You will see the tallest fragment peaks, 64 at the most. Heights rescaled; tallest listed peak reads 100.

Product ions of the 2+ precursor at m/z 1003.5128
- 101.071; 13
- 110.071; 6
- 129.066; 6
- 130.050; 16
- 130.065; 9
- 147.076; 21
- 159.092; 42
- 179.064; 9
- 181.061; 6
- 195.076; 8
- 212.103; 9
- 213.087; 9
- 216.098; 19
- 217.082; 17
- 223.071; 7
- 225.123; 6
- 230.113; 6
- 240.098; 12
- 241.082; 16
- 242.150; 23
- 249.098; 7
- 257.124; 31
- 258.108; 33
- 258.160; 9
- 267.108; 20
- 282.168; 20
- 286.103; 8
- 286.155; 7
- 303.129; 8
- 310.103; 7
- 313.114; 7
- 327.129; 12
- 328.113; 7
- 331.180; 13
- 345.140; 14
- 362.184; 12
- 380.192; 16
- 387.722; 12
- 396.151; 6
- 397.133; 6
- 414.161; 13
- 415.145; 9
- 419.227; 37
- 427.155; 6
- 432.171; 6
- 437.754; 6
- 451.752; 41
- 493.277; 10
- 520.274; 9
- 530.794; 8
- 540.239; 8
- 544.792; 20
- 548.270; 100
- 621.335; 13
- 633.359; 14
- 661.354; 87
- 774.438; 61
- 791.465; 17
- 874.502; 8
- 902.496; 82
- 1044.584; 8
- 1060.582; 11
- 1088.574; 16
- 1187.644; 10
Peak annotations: 548.270 b3, 661.354 b4, 902.496 b6, 774.438 b5, 159.092 imm. W, 419.227 b2, 258.108 y2-NH3, 257.124 y2-H2O, 242.150 internal LQ, 147.076 y1, 544.792 b7++, 267.108 internal HE, 282.168 b1, 216.098 internal SQ, 217.082 internal TD, 130.050 y1-NH3, 380.192 internal HEI, 1088.574 b7, 633.359 a4, 345.140 y3-NH3, 101.071 imm. Q, 362.184 internal HEI-H2O, 1060.582 a7, 493.277 internal HEIL, 1187.644 b8, 520.274 a3, 258.160 internal WV-CO, 212.103 internal QT-H2O, 874.502 a6, 286.155 internal WV, 249.098 internal HE-H2O, 432.171 internal QTDS, 110.071 imm. H, 129.066 y1-H2O, 230.113 internal QT
Rank 1: [iTRAQ4plex]-HHEILQWVLQTDSQQ (near certain)
PTMs: an iTRAQ 4-plex tag on the N-terminus
Molecular formula: C86[13C]3H136N25[15N]O27
Calculated monoisotopic mass: 2005.0139 Da
Bond coverage: 9 of 14
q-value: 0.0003
From protein: Leucine-rich repeat-containing protein 59 (Lrrc59, Q922Q8)
Species: Mus musculus
Precursor neutral mass: 2005.011 Da

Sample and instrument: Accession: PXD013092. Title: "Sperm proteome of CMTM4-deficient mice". In terms of species, the sample is from Mus musculus. Conditions of this sample: material: sperm; itraq mix: Cmtm4 knockout and wild type. Enzyme used for proteolysis: trypsin. The instrument used was Q Exactive.